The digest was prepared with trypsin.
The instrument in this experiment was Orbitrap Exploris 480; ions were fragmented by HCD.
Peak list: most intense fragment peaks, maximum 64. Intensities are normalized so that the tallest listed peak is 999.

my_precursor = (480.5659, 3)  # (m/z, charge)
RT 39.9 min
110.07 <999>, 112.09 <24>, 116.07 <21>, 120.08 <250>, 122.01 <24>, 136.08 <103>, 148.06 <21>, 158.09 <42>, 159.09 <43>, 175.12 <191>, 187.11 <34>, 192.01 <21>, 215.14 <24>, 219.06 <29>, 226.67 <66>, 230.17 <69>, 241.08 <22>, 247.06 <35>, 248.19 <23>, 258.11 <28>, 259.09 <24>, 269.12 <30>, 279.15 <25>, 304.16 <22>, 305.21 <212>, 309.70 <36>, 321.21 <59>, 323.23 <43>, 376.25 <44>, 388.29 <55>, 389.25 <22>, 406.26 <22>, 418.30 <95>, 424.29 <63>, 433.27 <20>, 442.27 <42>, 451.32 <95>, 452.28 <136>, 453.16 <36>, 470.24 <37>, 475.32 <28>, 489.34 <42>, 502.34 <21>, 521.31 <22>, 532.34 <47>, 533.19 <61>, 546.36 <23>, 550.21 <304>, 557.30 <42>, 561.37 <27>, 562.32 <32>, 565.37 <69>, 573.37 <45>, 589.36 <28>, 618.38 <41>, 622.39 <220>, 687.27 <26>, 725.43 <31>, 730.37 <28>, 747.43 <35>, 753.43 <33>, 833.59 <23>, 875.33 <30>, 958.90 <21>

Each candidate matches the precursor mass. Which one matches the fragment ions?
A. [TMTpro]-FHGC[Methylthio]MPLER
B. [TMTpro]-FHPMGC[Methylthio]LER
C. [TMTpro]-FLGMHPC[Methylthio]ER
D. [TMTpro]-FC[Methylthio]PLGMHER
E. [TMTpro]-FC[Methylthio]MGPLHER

Candidate C. b and y ions with a match: 3 for A, 3 for B, 10 for C, 3 for D and 3 for E.

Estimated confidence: 99%
Fragment matches:
110.07: imm(H)
112.09: imm(R-NH3)
120.08: imm(F)
158.09: y(1)-NH3
175.12: y(1)
219.06: internal PC[Methylthio]-CO
247.06: internal PC[Methylthio]
304.16: y(2)
305.21: cleaved tag
424.29: a(1)
452.28: b(1)
453.16: y(3)
533.19: y(4)-NH3
550.21: y(4)
565.37: b(2)
622.39: b(3)
687.27: y(5)
725.43: a(4)
753.43: b(4)
875.33: y(7)